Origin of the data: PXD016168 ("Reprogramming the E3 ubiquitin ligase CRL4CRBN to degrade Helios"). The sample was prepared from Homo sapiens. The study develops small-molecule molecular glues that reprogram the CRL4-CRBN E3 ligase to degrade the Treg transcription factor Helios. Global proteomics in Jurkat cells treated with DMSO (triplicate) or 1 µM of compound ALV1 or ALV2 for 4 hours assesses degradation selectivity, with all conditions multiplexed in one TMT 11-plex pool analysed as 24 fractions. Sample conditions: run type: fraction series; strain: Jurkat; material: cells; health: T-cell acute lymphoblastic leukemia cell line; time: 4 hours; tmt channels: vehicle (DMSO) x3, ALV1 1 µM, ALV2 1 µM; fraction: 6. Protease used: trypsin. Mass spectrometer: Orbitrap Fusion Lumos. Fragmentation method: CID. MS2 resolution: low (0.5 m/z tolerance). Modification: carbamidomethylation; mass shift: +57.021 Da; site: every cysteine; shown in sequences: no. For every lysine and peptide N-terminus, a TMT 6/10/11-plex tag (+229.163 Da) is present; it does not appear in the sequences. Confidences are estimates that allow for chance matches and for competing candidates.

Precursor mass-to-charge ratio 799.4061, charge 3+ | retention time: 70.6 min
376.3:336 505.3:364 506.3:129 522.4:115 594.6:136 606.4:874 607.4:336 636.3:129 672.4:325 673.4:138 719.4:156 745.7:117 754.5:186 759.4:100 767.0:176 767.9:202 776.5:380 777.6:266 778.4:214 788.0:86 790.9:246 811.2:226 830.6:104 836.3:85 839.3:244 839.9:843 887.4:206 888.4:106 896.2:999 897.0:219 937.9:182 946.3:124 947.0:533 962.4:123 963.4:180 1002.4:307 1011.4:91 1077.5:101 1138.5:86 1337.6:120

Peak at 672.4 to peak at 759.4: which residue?
With a residue mass of 87.0, serine (S) matches the gap of 87.0.

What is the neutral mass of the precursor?
Computed: 2395.196 Da. Method: (m/z − 1.00728) × 3.

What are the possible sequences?
SNQISQCESEDLGITEK
Posterior probability: 0.99

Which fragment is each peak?
376.3 y1+ | 505.3 y2+ | 606.4 y3+ | 719.4 y4+ | 776.5 y5+ | 672.4 b4+ | 759.4 b5+ | 887.4 b6+ | 754.5 b11++ | 839.3 b13++ | 896.2 b14++ | 946.3 b15++ | 1011.4 b16++ | 830.6 b13-H2O++ | 506.3 y2+ 13C | 607.4 y3+ 13C | 673.4 b4+ 13C | 888.4 b6+ 13C

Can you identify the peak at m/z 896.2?
Peak m/z 896.2 -> b14++: the first 14 residues (SNQISQCESEDLGI), charge 2+.

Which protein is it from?
Protein TASOR 2 (TASOR2, Q5VWN6), residues 1435 to 1451.

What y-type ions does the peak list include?
y1, y2, y3, y4 and y5.

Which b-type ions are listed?
b4, b5, b6, b11, b13, b14, b15 and b16.